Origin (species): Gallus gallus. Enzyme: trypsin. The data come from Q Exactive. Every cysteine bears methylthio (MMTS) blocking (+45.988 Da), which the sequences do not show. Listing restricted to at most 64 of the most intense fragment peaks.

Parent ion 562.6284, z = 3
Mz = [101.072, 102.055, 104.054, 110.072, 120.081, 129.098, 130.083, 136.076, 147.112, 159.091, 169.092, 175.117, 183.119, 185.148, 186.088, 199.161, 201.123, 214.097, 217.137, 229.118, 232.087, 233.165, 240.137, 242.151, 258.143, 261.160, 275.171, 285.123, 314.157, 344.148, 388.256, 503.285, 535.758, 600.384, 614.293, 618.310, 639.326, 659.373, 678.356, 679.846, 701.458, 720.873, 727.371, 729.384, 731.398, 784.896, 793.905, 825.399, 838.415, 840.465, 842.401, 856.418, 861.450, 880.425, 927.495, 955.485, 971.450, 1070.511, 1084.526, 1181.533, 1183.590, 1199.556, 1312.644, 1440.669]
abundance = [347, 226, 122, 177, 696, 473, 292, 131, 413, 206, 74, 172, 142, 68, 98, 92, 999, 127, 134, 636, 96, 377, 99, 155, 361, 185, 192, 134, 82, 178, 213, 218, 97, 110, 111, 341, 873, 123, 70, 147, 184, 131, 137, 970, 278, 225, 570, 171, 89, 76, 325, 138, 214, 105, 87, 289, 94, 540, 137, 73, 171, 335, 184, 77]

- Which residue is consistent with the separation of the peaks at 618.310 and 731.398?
  That is a gap of 113.088, so it matches leucine or isoleucine (L/I) (residue mass 113.084).

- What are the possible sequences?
  VEVERDNLLDDLQK 99%

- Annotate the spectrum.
  101.072	imm. Q
102.055	imm. E
147.112	y1
201.123	a2
229.118	b2
242.151	internal LQ
258.143	y2-NH3
275.171	y2
344.148	internal LDD
388.256	y3
503.285	y4
618.310	y5
679.846	y11++
720.873	y12-NH3++
729.384	y12++
731.398	y6
784.896	y13-H2O++
793.905	y13++
842.401	b7
927.495	a8
955.485	b8
1183.590	b10

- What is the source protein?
  Desmin (DES, P02542), residues 168 to 181; the same sequence is also encoded elsewhere (other genes: 3).

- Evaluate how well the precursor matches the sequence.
  A theoretical m/z of 562.6283 puts the error at +0.1 ppm.